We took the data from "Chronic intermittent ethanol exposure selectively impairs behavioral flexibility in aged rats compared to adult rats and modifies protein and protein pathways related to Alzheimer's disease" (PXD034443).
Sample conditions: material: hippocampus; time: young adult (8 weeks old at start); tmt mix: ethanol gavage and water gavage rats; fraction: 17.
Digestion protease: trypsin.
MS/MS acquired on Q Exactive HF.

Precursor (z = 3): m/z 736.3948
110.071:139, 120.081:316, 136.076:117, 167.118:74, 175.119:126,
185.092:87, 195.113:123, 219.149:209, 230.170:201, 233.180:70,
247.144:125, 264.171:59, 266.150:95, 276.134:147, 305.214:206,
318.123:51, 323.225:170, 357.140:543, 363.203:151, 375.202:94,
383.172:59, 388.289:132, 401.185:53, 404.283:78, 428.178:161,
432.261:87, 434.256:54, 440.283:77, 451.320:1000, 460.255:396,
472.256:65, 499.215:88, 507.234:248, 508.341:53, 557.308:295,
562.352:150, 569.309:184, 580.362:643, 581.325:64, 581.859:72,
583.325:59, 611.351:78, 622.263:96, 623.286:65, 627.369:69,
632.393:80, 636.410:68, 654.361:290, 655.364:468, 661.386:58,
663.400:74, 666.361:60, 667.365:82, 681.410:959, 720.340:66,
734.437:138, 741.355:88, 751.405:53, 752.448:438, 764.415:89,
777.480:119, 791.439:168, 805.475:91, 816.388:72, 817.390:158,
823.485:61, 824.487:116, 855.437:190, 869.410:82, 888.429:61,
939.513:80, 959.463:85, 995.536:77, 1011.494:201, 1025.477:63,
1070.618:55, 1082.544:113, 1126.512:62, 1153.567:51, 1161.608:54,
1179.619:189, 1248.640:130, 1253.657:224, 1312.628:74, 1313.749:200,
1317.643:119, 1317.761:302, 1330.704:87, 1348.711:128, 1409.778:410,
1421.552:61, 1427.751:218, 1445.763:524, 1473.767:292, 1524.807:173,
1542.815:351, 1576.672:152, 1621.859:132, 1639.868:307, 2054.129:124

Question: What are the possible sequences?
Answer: VFQPPPPPPAPSGDAATEK[+304.2071]
Estimated probability: 99%
Alternative assignments: none

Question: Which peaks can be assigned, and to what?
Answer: 120.081 -> imm F; 219.149 -> a2; 247.144 -> b2; 266.150 -> internal PPA; 305.214 -> cleaved tag; 357.140 -> internal PSGD; 363.203 -> internal PPPA; 375.202 -> b3; 428.178 -> internal PSGDA; 451.320 -> y1; 460.255 -> internal PPPPA; 472.256 -> b4; 499.215 -> internal PSGDAA; 557.308 -> internal PPPPPA; 562.352 -> y2-H2O; 569.309 -> b5; 580.362 -> y2; 583.325 -> internal PPPPPP; 663.400 -> y3-H2O; 666.361 -> b6; 681.410 -> y3; 734.437 -> y4-H2O; 752.448 -> y4; 805.475 -> y5-H2O; 823.485 -> y5; 939.513 -> b9-H2O; 995.536 -> y7; 1161.608 -> y9-H2O; 1179.619 -> y9

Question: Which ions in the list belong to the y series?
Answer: y1, y2, y3, y4, y5, y7 and y9.

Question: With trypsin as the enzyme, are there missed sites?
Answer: No, none.